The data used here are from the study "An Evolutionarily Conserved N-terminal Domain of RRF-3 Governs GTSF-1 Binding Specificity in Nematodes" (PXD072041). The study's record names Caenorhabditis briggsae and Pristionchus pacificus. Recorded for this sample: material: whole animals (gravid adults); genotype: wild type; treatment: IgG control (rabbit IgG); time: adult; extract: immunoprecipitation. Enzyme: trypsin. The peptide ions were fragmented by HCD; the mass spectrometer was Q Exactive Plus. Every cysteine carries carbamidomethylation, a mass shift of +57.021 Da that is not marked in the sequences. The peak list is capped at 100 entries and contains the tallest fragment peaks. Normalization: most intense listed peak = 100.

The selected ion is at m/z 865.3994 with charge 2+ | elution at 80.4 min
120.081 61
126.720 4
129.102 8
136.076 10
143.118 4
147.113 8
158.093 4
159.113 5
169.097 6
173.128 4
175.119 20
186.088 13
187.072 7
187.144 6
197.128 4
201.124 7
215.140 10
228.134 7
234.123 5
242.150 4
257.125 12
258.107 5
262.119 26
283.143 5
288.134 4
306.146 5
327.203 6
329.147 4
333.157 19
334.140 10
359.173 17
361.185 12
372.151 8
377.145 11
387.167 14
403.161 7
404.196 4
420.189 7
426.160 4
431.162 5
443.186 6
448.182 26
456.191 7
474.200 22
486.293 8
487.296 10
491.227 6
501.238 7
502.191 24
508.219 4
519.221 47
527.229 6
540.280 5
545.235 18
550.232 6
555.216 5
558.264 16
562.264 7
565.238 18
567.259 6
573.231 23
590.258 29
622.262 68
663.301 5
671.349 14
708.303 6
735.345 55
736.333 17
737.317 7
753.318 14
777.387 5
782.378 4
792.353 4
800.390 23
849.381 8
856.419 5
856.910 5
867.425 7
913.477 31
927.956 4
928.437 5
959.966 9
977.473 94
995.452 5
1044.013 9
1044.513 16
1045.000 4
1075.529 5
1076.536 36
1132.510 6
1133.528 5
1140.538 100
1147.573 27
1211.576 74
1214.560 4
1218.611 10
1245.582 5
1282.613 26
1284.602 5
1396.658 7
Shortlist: {"ADFNAAYLELGGM(ox)GER": "almost certain, 99%"}
Chemical formula: C74H112N20O26S; Calculated monoisotopic mass: 1728.7777 Da; Explained intensity: 72%; Cleavages seen: 12 of 15; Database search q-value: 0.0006; Protein match: Sodium/potassium-transporting ATPase subunit alpha (WBGene00102400, A0A2A6CRG1); Position in protein: 528-543
Annotated peaks:
- y1, 175.12
- y3, 361.19
- y4, 508.22
- y5, 565.24
- y6, 622.26
- y7, 735.35
- y9, 977.47
- y10, 1140.54
- y11, 1211.58
- y12, 1282.61
- y13, 1396.66
- b2, 187.07
- b3, 334.14
- b4, 448.18
- b5, 519.22
- b6, 590.26
- b7, 753.32
- b9, 995.45
- y1-NH3, 158.09
- y6-CH4SO, 558.26
- y7-CH4SO, 671.35
- y8-CH4SO, 800.39
- y9-CH4SO, 913.48
- y10-CH4SO, 1076.54
- y10-NH3 2+, 562.26
- y11-CH4SO, 1147.57
- y12-CH4SO, 1218.61
- b4-NH3, 431.16
- b5-NH3, 502.19
- b6-NH3, 573.23
- b8-NH3, 849.38
- a3, 306.15
- a4, 420.19
- a5, 491.23
- NA internal, 186.09
- LGG internal, 228.13
- FN-CO internal, 234.12
- NAA internal, 257.13
- FN internal, 262.12
- FNA internal, 333.16
- DFN internal, 377.15
- FNAA internal, 404.20
- immonium F, 120.08
- immonium Y, 136.08